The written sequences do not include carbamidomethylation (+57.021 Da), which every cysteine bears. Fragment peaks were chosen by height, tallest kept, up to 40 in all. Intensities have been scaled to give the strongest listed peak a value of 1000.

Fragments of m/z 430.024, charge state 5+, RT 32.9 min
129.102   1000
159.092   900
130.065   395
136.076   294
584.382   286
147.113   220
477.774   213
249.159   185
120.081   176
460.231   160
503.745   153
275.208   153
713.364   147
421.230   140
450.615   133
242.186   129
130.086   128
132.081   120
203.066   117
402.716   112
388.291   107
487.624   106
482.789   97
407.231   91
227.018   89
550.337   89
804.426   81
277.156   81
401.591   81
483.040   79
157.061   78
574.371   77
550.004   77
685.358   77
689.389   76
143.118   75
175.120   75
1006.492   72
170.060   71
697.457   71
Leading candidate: IKEGSSRPVWSDDDWLKK
ID confidence: 0.99
Share of listed intensity explained: 51%
Bonds covered: 9 of 17
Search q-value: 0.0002
From protein: Peptidyl-prolyl cis-trans isomerase E (PPIE, Q9UNP9)
Position in protein: 87-104
Taxon: Homo sapiens
Precursor neutral mass: 2145.084 Da
Stretches of unproven order: I1-K2, E3-V9
What each peak is: 147.113 y1, 275.208 y2, 388.291 y3, 574.371 y4, 804.426 y6, 402.716 y6^2, 460.231 y7^2, 1006.492 y8, 503.745 y8^2, 242.186 b2, 477.774 b9^2, 129.102 y1-H2O, 130.086 y1-NH3, 159.092 Imm-W

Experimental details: Sample organism: Homo sapiens. For digestion, trypsin was used. Fragment spectra were generated by HCD and measured on Orbitrap Exploris 480.